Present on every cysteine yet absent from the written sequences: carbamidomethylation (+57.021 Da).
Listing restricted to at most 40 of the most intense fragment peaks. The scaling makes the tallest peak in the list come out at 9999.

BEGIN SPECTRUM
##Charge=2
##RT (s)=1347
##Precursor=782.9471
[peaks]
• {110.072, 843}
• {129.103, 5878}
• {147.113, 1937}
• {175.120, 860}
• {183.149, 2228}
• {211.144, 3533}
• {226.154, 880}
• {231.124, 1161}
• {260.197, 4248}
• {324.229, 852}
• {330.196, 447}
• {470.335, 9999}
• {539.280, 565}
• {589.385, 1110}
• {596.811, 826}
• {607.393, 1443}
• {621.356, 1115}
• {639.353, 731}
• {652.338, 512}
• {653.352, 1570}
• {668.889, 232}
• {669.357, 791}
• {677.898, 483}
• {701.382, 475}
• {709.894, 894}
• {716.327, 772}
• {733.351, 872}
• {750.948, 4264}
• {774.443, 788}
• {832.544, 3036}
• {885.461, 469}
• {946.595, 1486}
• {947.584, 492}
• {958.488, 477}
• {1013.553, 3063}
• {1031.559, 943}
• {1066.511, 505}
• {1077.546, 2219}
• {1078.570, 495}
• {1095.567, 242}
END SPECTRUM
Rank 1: KTM[Oxidation]ELNPKHPIIK
Match confidence: 99%
Could also be: none in contention
Mods: oxidation on M3
Mass error: -0.7 ppm
Cleavages seen: 6 of 12
Protein's organism: Leishmania mexicana
Neutral mass: 1563.880 Da
Assignments: 110.07 -> imm H | 129.10 -> y1-H2O | 147.11 -> y1 | 183.15 -> internal-PI-CO | 211.14 -> internal-PI | 226.15 -> internal-PK | 260.20 -> y2 | 324.23 -> internal-PII | 470.34 -> y4 | 539.28 -> b9-H2O 2+ | 596.81 -> b10 2+ | 607.39 -> y5 | 653.35 -> b11 2+ | 669.36 -> b6-CH4SO | 701.38 -> b12-NH3 2+ | 709.89 -> b12 2+ | 716.33 -> b6-NH3 | 733.35 -> b6 | 750.95 -> p-CH4SO 2+ | 832.54 -> y7 | 1031.56 -> b9-CH4SO | 1077.55 -> b9-H2O | 1095.57 -> b9

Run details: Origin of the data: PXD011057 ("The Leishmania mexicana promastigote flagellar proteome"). The analysed material came from Leishmania mexicana MHOM/GT/2001/U1103. The sample: run type: fraction series; time: promastigote stage; material: deflagellated cell bodies; extract: detergent-soluble (1% octylglucoside supernatant); fraction: gel slice 3. Digestion was done with trypsin. Spectra from Q Exactive.